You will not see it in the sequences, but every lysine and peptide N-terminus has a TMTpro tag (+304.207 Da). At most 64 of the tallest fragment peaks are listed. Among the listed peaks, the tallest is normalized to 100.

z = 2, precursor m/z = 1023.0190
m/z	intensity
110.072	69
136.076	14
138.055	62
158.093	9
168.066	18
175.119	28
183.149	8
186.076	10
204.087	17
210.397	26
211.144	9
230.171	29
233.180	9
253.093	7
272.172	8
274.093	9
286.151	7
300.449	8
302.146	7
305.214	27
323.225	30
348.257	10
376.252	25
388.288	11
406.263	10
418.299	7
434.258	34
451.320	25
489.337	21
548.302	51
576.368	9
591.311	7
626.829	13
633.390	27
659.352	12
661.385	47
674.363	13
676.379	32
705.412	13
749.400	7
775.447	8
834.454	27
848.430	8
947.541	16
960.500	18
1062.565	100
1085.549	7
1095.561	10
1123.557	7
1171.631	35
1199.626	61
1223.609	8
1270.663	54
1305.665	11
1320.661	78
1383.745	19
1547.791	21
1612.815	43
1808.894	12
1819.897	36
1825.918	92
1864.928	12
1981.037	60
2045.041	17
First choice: ENLPSDYM(ox)VPIFSGR - confident, 99%
PTMs: oxidation on M8; Formula: C85[13C]7H142N20[15N]2O28S; Share of listed intensity explained: 31%; Bond coverage: 8 of 14; Taxon: Homo sapiens; Measured neutral mass: 2044.023 Da; Order not fixed by the main ion series: P4-D6, P10-G14
Peak annotations: 136.076 is immonium Y, 158.093 is y1-NH3, 175.119 is y1, 302.146 is y3-NH3, 305.214 is cleaved tag, 406.263 is a1, 434.258 is b1, 548.302 is b2, 633.390 is a3, 659.352 is y6-NH3, 661.385 is b3, 676.379 is y6, 775.447 is y7, 960.500 is b6, 1085.549 is y9, 1095.561 is a7, 1123.557 is b7, 1223.609 is y11-CH4SO, 1305.665 is b9-CH4SO, 1320.661 is y12-CH4SO, 1547.791 is y14-CH4SO, 2045.041 is precursor

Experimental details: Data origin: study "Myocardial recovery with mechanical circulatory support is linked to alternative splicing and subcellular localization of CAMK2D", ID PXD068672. Sample species: Homo sapiens. The study looks for molecular signatures of myocardial recovery after left ventricular assist device (LVAD) support in heart failure. Paired pre- and post-LVAD left ventricular samples from responders and non-responders, plus non-failing control hearts, were profiled by TMTpro quantitative proteomics and phosphoproteomics. Sample details: material: left ventricular myocardium. Proteolysis: trypsin. The experiment used Q Exactive HF-X as its mass spectrometer. These are deconvoluted peaks, so an ion of higher charge, the precursor included, can appear at its 1+ m/z.